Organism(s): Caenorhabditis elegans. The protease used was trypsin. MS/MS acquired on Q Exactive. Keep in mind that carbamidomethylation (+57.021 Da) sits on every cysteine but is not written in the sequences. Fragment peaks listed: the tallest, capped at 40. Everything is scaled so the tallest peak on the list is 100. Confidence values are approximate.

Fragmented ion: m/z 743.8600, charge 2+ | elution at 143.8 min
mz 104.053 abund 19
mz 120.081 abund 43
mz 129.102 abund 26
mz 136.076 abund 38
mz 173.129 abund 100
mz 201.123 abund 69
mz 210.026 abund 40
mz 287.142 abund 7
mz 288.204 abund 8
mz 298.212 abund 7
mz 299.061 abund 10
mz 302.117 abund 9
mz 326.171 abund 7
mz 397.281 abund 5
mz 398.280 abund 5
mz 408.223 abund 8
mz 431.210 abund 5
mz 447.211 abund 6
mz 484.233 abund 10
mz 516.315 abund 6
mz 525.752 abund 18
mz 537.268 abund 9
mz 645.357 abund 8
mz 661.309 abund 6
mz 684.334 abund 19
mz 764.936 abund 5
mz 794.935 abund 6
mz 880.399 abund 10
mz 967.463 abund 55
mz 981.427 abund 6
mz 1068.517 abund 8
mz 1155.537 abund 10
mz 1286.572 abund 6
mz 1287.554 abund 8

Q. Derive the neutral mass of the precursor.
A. Applying (m/z − 1.00728) × 2 yields 1485.705 Da.

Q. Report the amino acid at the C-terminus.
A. Lysine, K.

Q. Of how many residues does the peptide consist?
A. Number of residues: 13.

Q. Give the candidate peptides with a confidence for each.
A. SIMSTPWFEFGGK
Est. probability: 0.99
Alternative assignments: none close

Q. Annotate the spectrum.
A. 173.129 is a2+, 201.123 is b2+, 967.463 is y8+, 120.081 is F immonium, 129.102 is y1-H2O+, 104.053 is M immonium, 684.334 is y6+, 525.752 is y9-H2O++, 1155.537 is y10+, 484.233 is y8++, 537.268 is y5+, 408.223 is y4+, 1068.517 is y9+, 1286.572 is y11+